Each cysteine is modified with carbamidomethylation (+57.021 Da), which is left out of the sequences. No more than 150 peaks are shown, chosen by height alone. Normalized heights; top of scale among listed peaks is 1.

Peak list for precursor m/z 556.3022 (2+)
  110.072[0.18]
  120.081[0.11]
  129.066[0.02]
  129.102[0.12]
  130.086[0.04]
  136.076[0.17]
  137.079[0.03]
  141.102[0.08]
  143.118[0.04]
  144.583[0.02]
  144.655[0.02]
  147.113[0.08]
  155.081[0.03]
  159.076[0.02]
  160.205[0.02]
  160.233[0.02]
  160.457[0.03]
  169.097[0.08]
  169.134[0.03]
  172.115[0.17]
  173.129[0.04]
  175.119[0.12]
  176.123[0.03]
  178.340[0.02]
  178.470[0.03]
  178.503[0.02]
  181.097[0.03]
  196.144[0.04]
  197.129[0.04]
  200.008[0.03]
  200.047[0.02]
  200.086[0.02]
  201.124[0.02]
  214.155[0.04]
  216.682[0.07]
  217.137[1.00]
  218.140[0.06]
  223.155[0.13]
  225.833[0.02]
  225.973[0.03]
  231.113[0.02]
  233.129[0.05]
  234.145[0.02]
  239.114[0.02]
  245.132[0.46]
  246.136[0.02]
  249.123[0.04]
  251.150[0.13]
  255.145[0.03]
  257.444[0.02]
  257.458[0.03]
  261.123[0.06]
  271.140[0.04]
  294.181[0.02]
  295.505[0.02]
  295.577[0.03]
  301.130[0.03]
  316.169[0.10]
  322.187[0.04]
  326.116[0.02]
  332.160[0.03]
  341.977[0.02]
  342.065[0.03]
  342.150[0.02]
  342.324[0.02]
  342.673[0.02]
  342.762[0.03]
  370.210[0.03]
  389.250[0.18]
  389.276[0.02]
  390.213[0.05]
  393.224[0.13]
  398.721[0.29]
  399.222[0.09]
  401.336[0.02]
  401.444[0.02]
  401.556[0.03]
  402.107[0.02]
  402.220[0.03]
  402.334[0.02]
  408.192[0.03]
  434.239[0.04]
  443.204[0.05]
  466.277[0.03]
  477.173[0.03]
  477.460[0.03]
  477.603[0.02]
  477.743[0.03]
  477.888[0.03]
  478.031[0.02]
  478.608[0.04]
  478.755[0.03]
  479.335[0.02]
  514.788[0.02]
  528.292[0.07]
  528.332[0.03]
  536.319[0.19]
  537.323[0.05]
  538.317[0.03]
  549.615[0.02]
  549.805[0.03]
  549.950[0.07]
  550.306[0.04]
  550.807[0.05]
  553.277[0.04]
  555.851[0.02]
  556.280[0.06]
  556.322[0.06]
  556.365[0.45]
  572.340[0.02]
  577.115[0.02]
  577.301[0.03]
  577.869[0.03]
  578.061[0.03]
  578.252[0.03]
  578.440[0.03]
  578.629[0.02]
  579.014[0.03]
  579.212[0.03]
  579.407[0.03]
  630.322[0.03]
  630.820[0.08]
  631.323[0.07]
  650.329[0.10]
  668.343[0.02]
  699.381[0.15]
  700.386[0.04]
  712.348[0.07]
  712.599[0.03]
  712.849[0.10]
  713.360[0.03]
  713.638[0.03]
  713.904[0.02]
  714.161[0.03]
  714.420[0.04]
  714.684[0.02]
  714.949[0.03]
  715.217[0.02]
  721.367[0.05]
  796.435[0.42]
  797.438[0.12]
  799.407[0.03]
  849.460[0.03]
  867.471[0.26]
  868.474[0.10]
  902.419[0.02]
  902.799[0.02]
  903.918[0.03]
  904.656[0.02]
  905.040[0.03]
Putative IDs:
#1 MIAPYFK[GG]K (prob. 0.99)
Mods: a diglycine remnant of ubiquitin on K7; Elemental formula: C53H82N12O12S; Precursor error: +0.2 ppm; Source protein: Thioredoxin (A0A0F7SKY2); Position in protein: 35-42; Species: Phaffia rhodozyma; Measured neutral mass: 1110.590 Da
Peak assignments: {"120.08": "immonium F", "129.10": "y1-H2O", "130.09": "y1-NH3", "136.08": "immonium Y", "137.08": "immonium Y 13C", "141.10": "int AP-CO", "147.11": "y1", "169.10": "int AP", "217.14": "a2", "218.14": "a2 13C", "233.13": "int PY-CO", "245.13": "b2", "246.14": "b2 13C", "261.12": "int PY", "316.17": "b3", "332.16": "int APY", "389.25": "y2", "390.21": "int FK[GG]", "398.72": "y5^2", "399.22": "y5^2 13C", "408.19": "int PYF", "434.24": "y6^2", "536.32": "y3", "537.32": "y3 13C", "553.28": "int YFK[GG]", "650.33": "int PYFK[GG]", "699.38": "y4", "700.39": "y4 13C", "796.44": "y5", "797.44": "y5 13C", "867.47": "y6", "868.47": "y6 13C"}

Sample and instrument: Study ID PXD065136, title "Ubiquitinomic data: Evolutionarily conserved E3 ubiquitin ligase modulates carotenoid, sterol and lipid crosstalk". Source species: Phaffia rhodozyma. Conditions of this sample: strain: CBS 6938; genotype: wild type; material: cells; time: 12 h culture; extract: K-ε-GG ubiquitin remnant peptide enrichment. Enzymatic digestion was performed using trypsin. Instrument: Q Exactive HF-X; fragmentation: HCD.